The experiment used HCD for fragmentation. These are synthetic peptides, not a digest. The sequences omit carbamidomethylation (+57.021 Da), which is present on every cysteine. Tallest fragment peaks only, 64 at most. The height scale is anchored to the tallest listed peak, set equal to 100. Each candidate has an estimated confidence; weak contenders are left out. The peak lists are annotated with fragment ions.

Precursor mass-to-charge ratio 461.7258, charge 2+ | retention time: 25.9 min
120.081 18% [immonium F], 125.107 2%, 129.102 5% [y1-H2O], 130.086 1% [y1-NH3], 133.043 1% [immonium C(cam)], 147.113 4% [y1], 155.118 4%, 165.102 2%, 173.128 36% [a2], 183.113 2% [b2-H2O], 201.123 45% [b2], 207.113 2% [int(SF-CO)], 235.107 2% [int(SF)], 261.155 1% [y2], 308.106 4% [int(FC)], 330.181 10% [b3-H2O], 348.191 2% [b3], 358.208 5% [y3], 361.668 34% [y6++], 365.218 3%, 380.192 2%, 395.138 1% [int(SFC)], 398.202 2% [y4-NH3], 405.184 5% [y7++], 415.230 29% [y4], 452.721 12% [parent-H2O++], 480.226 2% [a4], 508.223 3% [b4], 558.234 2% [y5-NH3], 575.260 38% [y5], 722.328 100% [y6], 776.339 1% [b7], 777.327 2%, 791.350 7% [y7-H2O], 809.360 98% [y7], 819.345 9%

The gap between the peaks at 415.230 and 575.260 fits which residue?
Spacing 160.030 -> cysteine (C) with carbamidomethylation, residue mass 160.031.

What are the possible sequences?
{"LSFCGPNK": "99%"}

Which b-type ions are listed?
b2, b3, b4 and b7.

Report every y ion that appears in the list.
y1, y2, y3, y4, y5, y6 and y7.

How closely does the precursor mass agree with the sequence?
The calculated m/z comes out at 461.7262, for an error of -0.9 ppm.

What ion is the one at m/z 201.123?
The annotation at m/z 201.123 is b2, which stands for the first 2 residues (LS), charge 1+.